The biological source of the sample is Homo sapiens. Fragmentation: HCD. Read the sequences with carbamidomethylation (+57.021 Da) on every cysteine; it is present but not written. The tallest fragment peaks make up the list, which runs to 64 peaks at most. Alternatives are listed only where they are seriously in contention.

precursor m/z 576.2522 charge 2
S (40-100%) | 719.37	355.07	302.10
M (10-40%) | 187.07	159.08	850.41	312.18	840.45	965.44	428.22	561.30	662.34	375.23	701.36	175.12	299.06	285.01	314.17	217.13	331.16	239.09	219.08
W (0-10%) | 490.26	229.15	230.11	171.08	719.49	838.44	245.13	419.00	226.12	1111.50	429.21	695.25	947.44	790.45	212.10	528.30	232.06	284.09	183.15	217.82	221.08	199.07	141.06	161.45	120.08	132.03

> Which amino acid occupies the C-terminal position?
R (arginine).

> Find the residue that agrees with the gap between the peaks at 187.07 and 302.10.
Gap: 115.03 | Match: aspartate (D) | Residue mass: 115.03

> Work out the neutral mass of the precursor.
1150.490 Da [(m/z − 1.00728) × 2].

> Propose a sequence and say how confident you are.
DADMGTADSLR (confidence 0.99)

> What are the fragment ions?
175.12 (y1) | 375.23 (y3) | 490.26 (y4) | 561.30 (y5) | 662.34 (y6) | 719.37 (y7) | 850.41 (y8) | 187.07 (b2) | 302.10 (b3) | 701.36 (y7-H2O) | 284.09 (b3-H2O) | 159.08 (a2) | 212.10 (internal GTA-H2O) | 230.11 (internal GTA)

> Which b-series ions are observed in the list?
b2 and b3.

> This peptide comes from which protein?
Translation initiation factor eIF2B subunit gamma (EIF2B3, Q9NR50), residues 81 to 91.

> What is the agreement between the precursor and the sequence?
The calculated m/z is 576.2535, so the error is -2.3 ppm.

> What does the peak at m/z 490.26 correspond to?
m/z 490.26 = y4; the last 4 residues (DSLR), charge 1+.